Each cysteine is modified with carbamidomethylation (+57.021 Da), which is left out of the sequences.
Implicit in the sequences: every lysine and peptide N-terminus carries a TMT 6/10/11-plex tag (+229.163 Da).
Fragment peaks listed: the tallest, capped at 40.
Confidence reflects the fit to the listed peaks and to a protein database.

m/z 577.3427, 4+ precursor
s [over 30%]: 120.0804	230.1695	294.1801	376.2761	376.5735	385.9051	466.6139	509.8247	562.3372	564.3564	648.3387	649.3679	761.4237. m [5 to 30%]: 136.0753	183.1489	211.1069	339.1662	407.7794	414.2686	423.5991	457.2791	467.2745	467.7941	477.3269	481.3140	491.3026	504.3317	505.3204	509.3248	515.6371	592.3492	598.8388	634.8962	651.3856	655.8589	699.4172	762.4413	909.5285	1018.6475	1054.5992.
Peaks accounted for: 376.2761: y1 +K | 505.3204: y2 +E | 562.3372: y3 +G | 649.3679: y4 +S | 909.5285: y6 +FL | 407.7794: b3^2 +KQV | 481.3140: b4^2 +F | 1018.6475: b5 +G | 509.8247: b5^2 | 385.9051: b6^3 +H | 634.8962: b7^2 +L | 423.5991: b7^3 | 699.4172: b8^2 +E | 466.6139: b8^3 | 515.6371: b9^3 +F | 120.0804: Imm-F | 230.1695: whole tag
Leading candidate: KQVFGHLEFLSGEK 99%
Calculated monoisotopic mass: 2305.3403 Da
Precursor mass error: +0.6 ppm
Explained intensity: 56%
Species: Homo sapiens
Measured neutral mass: 2305.342 Da
Order not shown by the fragments: K1-V3

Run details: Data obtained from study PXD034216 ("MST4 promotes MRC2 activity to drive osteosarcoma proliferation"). Organism of origin: Homo sapiens. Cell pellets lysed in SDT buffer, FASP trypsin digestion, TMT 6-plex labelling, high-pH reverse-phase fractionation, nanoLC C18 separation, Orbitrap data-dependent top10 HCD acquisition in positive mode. Sample details: strain: SaOS-2; material: osteosarcoma cells; tmt mix: MST4 overexpression and empty vector control, three replicates each. The peptides come from proteins digested with trypsin. Fragmentation by HCD; spectra measured on Orbitrap Fusion.